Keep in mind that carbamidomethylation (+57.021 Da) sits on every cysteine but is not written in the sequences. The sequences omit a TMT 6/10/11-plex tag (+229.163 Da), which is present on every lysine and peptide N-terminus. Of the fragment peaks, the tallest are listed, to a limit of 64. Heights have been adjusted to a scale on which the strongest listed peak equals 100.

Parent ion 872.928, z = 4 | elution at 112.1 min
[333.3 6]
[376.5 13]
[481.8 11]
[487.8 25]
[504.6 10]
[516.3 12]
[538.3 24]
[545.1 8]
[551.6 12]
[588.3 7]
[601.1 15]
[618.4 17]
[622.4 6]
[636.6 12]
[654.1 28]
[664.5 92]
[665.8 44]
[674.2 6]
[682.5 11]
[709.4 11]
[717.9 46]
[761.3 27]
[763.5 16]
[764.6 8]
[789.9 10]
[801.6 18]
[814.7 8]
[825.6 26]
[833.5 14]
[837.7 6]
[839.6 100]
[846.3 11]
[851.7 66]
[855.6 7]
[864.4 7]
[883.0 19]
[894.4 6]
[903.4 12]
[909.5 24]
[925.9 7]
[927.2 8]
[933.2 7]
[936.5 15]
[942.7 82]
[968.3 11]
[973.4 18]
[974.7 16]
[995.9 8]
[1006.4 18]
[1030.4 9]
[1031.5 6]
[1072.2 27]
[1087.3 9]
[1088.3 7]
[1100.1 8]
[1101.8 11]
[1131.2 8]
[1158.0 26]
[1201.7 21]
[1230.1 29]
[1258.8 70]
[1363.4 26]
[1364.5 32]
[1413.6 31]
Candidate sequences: {"R[+0.9840]ITDVM[+15.9949]ICAGASGVSSCMGDSGGPLVCQK": "30%"}
Neutral mass: 3487.683 Da
Fragment matches: 481.8 -> b6++; 538.3 -> b7++; 601.1 -> b3+; 618.4 -> b8++; 654.1 -> b9++; 664.5 -> y3+; 682.5 -> b10++; 717.9 -> b11++; 761.3 -> b12++; 763.5 -> y4+; 764.6 -> y4+ isotope; 789.9 -> b13++; 839.6 -> b14++; 883.0 -> b15++; 973.4 -> y6+; 1006.4 -> b17++; 1030.4 -> y7+; 1031.5 -> y7+ isotope; 1072.2 -> b18++; 1087.3 -> y8+; 1088.3 -> y8+ isotope; 1158.0 -> b20++; 1201.7 -> b21++; 1230.1 -> b22++; 1258.8 -> b23++; 1363.4 -> b10+ or b25++; 1413.6 -> b26++

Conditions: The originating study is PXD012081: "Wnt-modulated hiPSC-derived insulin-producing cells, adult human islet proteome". The sample analysed here came from Homo sapiens. Cells and islets lysed, FASP digestion, TMT 11-plex labelling, offline basic pH reversed-phase fractionation into 12 fractions; nanoLC (Accucore C18, 2.5 h gradient) on Orbitrap Fusion with multi-notch SPS-MS3 quantification. Sample details: run type: fraction series; material: hiPSC-derived pancreatic endocrine cells and adult pancreatic islets (mixed in TMT pool); extract: basic pH reversed-phase peptide fraction. Enzyme: trypsin. Acquired on Orbitrap Fusion with CID. The fragment scans are low resolution (about ±0.5 m/z).